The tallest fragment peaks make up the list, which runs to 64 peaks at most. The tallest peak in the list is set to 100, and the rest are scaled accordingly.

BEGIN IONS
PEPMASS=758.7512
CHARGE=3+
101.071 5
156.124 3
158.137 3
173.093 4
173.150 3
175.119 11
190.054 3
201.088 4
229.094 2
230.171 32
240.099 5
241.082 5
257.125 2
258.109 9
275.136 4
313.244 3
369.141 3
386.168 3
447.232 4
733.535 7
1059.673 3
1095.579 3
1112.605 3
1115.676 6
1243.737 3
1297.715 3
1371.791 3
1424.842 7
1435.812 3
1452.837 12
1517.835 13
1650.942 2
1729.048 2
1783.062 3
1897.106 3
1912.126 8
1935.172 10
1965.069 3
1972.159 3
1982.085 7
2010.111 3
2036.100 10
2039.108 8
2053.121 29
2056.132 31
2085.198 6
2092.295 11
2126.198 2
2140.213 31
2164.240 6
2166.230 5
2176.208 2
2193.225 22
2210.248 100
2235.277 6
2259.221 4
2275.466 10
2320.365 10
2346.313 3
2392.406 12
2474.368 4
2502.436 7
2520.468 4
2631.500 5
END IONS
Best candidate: (+42.01)-M(+15.99)NNQK(+229.16)QQK(+229.16)PTLSGQR, strong, 90%
PTMs: acetylation on the N-terminus, oxidation on M1, a TMT 6/10/11-plex tag on K5 and a TMT 6/10/11-plex tag on K8
Molecular formula: C89[13C]8H166N28[15N]2O30S
Calculated mass: 2273.2316 Da
Error: +0.1 ppm
Bond coverage: 7 of 14
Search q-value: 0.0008
From protein: eIF5-mimic protein 2 (BZW1, Q7L1Q6)
Protein positions: 1-15
Precursor neutral mass: 2273.232 Da
Order not shown by the fragments: N2-Q4, K8-L11, S12-Q14
Fragment annotation:
101.071: Q immonium
175.119: y1
190.054: b1
230.171: intact tag
240.099: b2-CH4SO
447.232: y4
1095.579: b7-CH4SO
1115.676: y8
1243.737: y9
1371.791: y10
1452.837: b8-CH4SO
1650.942: b10-CH4SO
1729.048: y11
2085.198: y14

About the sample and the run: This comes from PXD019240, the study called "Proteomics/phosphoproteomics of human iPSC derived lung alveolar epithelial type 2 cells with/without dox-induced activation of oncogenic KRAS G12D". Taxon: Homo sapiens. Recorded for this sample: strain: iPSC line with NKX2-1 GFP and SFTPC tdTomato reporters; material: iPSC-derived alveolar epithelial type 2 cells; genotype: doxycycline-inducible KRAS G12D in AAVS1; extract: whole proteome; tmt mix: doxycycline vs vehicle. The digest was prepared with trypsin. The spectra were recorded on Q Exactive HF-X. Processing: isotope clusters collapsed and converted to charge 1; other peaks left as measured.